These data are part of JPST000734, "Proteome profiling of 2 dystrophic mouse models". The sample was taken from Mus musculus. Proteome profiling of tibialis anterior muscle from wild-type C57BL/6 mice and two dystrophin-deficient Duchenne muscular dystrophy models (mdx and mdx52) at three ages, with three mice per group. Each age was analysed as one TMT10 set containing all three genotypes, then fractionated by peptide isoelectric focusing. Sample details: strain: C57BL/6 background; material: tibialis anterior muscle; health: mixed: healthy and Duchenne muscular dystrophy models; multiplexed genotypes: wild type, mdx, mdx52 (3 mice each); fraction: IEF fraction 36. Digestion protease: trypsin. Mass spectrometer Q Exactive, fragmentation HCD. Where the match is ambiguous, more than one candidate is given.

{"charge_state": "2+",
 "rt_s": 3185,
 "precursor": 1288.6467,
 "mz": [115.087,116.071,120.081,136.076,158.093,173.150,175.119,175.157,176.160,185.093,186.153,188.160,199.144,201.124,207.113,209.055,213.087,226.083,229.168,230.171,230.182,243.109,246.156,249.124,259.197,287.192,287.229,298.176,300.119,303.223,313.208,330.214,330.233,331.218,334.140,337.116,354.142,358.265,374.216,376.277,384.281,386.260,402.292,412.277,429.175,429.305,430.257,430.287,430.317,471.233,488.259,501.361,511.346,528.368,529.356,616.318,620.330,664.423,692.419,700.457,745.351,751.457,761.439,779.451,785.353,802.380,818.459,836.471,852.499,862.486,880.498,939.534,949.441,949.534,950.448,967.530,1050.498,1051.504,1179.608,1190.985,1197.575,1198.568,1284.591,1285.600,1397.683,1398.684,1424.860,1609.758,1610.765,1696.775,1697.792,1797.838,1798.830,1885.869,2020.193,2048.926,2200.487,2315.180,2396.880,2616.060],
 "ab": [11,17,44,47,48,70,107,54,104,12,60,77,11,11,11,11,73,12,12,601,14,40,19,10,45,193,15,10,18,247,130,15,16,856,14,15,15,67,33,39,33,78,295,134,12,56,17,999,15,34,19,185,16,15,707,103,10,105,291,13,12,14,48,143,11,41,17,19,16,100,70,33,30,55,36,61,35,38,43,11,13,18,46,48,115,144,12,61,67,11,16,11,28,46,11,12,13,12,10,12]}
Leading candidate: [+229.1629]-TVVYSTSPDISFTFGEQNQAR - 99%
Modifications: a TMT 6/10/11-plex tag on the N-terminus
Molecular formula: C111[13C]4H175N28[15N]O38
Theoretical neutral mass: 2575.2757 Da
Bonds covered: 19 of 20
Taxon: Mus musculus
Precursor neutral mass: 2575.279 Da
Ion assignments:
imm F: 120.08
imm Y: 136.08
y1-NH3+: 158.09
y1+: 175.12
int(SP): 185.09
int(VV): 199.14
int(IS): 201.12
int(PD): 213.09
cleaved tag: 230.17
int(QN): 243.11
y2+: 246.16
int(FT): 249.12
int(SPD): 300.12
a1+: 303.22
b1+: 331.22
int(FGE): 334.14
y3+: 374.22
a2+: 402.29
b2-H2O+: 412.28
int(GEQN): 429.18
b2+: 430.29
y4-NH3+: 471.23
y4+: 488.26
a3+: 501.36
b3-H2O+: 511.35
b3+: 529.36
y5+: 616.32
a4+: 664.42
b4+: 692.42
y6+: 745.35
a5+: 751.46
b5-H2O+: 761.44
b5+: 779.45
y7-NH3+: 785.35
y7+: 802.38
a6+: 852.50
b6-H2O+: 862.49
b6+: 880.50
a7+: 939.53
y8+: 949.44
y8+ iso1: 950.45
b7+: 967.53
y9+: 1050.50
y9+ iso1: 1051.50
b9+: 1179.61
y10+: 1197.58
y11+: 1284.59
y11+ iso1: 1285.60
y12+: 1397.68
y12+ iso1: 1398.68
y14+: 1609.76
y14+ iso1: 1610.77
y16+: 1797.84